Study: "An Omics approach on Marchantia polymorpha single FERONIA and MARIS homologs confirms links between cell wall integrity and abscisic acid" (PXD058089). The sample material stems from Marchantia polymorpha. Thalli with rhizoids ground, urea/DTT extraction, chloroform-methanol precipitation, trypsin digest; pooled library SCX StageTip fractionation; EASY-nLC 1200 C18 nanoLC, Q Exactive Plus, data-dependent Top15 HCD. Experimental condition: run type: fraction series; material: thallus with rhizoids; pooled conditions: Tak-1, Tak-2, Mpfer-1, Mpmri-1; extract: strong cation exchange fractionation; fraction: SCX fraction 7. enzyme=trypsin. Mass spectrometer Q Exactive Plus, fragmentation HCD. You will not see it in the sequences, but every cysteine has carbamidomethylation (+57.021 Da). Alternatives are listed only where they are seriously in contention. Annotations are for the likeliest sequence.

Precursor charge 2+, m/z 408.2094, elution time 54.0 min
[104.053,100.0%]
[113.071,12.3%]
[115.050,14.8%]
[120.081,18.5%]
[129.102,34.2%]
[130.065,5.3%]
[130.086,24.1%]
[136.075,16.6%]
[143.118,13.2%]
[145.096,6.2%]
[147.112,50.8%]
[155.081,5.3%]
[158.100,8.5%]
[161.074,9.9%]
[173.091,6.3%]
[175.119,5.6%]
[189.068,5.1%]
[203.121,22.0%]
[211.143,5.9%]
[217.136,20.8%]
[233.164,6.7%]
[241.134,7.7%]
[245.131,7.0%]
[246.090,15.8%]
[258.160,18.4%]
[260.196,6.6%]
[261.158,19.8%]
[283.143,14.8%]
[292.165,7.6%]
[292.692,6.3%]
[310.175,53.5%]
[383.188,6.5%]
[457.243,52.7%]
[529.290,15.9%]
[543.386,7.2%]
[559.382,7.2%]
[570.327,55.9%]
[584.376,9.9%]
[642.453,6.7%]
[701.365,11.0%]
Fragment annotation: y1 +K 147.112, y2 +Y 310.175, y3 +F 457.243, y4 +I 570.327, y5 +M 701.365, b2 +GG 115.050, b3 +M 246.090, y1-H2O 129.102, y1-NH3 130.086, y2-H2O 292.165, GM-CO internal 161.074, GM internal 189.068, MI-CO internal 217.136, IF-CO internal 233.164, MI internal 245.131, IF internal 261.158, immonium M 104.053, immonium F 120.081, immonium Y 136.075
Shortlist:
1. GGMIFYK (prob. 0.99)
Formula: C39H58N8O9S | Explained intensity: 73% | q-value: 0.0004 | Source protein: Serine hydroxymethyltransferase (AXG93_3384s1890, A0A176WFM8) | Location: 318-324 | Organism: Marchantia polymorpha | Precursor neutral mass: 814.404 Da | Order not shown by the fragments: none